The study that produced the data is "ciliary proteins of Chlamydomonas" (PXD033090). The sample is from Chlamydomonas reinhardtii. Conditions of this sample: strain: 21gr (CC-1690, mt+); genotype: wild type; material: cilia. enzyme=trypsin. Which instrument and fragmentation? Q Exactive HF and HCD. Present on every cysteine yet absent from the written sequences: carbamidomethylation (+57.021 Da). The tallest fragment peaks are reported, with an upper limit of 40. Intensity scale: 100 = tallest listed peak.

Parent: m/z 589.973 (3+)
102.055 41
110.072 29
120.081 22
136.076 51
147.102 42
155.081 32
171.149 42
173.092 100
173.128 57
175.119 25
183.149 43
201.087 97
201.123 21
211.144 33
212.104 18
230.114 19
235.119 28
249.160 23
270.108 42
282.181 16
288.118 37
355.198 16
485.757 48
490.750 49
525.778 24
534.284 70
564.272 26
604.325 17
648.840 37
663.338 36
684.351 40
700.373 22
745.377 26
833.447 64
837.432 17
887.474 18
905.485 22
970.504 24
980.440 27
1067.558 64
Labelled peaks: 173.092 = a2, 201.087 = b2, 534.284 = y11++, 833.447 = y9, 1067.558 = y11, 173.128 = internal SL-CO, 485.757 = y10++, 270.108 = b3-H2O, 102.055 = immonium E, 684.351 = y15++, 648.840 = y14++, 288.118 = b3, 663.338 = y7, 110.072 = immonium H, 235.119 = internal PH, 564.272 = y6, 175.119 = y1, 970.504 = y10, 201.123 = internal SL, 230.114 = internal ASA, 212.104 = internal ASA-H2O
Best match: AESLASAAPHGIVGSTSGR
Confidence: 0.99
Competing matches: none close
PTMs: none | Calculated monoisotopic mass: 1766.8911 Da | Matched intensity: 63% | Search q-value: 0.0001 | Source protein: Uncharacterized protein (CHLRE_01g022750v5, A0A2K3E663)